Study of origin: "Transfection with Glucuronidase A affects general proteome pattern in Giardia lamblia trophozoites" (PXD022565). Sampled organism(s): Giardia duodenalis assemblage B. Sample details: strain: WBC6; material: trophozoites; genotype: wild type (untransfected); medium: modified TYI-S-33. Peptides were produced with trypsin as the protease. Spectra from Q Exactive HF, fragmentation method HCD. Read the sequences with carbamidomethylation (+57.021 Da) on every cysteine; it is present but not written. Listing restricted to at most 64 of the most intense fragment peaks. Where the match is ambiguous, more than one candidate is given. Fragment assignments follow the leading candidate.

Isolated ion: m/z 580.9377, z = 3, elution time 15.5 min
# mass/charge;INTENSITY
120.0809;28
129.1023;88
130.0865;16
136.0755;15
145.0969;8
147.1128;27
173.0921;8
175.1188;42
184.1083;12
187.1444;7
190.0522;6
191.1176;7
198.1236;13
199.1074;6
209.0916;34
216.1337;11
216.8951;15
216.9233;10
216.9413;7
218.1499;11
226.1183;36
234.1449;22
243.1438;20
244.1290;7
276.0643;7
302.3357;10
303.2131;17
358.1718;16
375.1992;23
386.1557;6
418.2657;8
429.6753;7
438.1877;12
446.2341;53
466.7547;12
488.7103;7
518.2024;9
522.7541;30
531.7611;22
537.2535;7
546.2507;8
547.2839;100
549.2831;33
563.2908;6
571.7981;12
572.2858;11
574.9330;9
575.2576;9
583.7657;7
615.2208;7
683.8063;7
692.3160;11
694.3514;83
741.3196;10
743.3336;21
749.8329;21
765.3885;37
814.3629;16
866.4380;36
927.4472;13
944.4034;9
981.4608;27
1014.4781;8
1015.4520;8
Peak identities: imm F 120.08, TA-28 internal 145.10, TA internal 173.09, y1 175.12, KD-28 internal 216.13, b2-17 226.12, b2 243.14, KD internal 244.13, DC internal 276.06, b3 358.17, y3 375.20, b7-17^2 429.68, b7^2 438.19, y4 446.23, b8^2 488.71, b4 518.20, y5 547.28, prec-18^3 574.93, prec-17^3 575.26, b5-17 615.22, b12^2 683.81, y12^2 692.32, y6 694.35, y13-17^2 741.32, y13^2 749.83, y7 765.39, y8 866.44, y9 981.46
Top candidate: NKDCNKDTAFTAAER, confident
Calculated monoisotopic mass: 1739.7897 Da
Mass error: +0.9 ppm
Explained intensity: 54%
Cleavages seen: 11 of 14
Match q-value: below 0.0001
Measured neutral mass: 1739.791 Da
Order not shown by the fragments: N1-K2, N5-K6, A13-E14
Further peaks fit a co-eluting peptide: RQEVDDALSK (2+, m/z 580.80): y1 147.11, y2 234.14, y4 418.27, b6 743.33, b7 814.36, b8 927.45, b9 1014.48